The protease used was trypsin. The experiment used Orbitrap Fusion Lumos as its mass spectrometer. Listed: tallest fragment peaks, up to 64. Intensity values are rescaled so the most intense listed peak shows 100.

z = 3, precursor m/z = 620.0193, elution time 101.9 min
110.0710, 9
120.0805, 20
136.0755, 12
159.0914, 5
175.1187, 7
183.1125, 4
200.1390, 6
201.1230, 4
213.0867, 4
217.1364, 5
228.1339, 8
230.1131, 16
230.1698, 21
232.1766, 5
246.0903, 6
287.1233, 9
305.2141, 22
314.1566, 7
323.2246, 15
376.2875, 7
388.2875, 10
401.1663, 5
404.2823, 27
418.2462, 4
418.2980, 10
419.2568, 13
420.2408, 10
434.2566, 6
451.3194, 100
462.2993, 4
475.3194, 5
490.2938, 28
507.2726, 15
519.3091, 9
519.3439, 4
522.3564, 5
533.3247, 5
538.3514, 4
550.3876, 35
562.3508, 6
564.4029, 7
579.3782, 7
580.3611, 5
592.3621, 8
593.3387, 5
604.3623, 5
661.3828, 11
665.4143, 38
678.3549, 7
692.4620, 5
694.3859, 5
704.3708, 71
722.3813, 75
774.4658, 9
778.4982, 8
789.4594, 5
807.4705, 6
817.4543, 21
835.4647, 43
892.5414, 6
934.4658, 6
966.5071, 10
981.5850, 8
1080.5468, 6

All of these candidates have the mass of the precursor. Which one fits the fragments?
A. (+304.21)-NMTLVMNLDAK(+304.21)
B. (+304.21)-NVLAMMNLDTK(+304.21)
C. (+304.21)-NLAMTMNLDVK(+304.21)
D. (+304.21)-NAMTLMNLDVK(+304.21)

D: (+304.21)-NAMTLMNLDVK(+304.21). b and y ions matched in the spectrum: 4 for A, 2 for B, 9 for C and 11 for D.

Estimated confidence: 99%
Fragment annotation:
ion	m/z
internal NL-CO	200.14
internal NL	228.13
internal MN	246.09
cleaved tag	305.21
b1	419.26
y1	451.32
a2	462.30
b2	490.29
y2	550.39
a3	593.34
y3	665.41
a4	694.39
b4-H2O	704.37
b4	722.38
y4	778.50
a5	807.47
b5-H2O	817.45
b5	835.46
y5	892.54
b6	966.51
b7	1080.55